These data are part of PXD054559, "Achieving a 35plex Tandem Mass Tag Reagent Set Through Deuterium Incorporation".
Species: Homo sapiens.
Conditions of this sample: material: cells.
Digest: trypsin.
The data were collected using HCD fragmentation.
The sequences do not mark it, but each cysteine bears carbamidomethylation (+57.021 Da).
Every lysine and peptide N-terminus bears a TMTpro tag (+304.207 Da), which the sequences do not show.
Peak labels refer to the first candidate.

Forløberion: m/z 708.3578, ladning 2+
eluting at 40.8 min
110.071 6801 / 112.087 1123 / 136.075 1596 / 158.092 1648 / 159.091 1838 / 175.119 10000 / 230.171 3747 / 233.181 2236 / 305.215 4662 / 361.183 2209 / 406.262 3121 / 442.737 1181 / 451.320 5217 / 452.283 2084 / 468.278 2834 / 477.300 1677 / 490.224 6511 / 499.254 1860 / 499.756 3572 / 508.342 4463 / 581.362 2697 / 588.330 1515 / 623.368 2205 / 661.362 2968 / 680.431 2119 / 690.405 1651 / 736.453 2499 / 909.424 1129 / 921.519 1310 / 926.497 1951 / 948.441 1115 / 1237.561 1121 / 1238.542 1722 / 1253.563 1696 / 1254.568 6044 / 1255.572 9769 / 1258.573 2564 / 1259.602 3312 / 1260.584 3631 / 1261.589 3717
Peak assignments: 175.119 (y1); 361.183 (y3); 490.224 (y4); 948.441 (y8); 468.278 (b1); 581.362 (b2); 680.431 (b3); 926.497 (b5); 158.092 (y1-NH3); 112.087 (Imm-R-NH3); 136.075 (Imm-Y); 305.215 (tag ion)
Interpretation: YLVMDEADR
Est. probability: 90%
Runners-up: nothing close
PTMs: only the fixed ones | Mass error: -5.4 ppm | Explained intensity: 31% | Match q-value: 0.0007 | Protein: Probable ATP-dependent RNA helicase DDX47 (DDX47, Q9H0S4) | Location: 170-178 | Organism: Homo sapiens | Observed mass: 1414.701 Da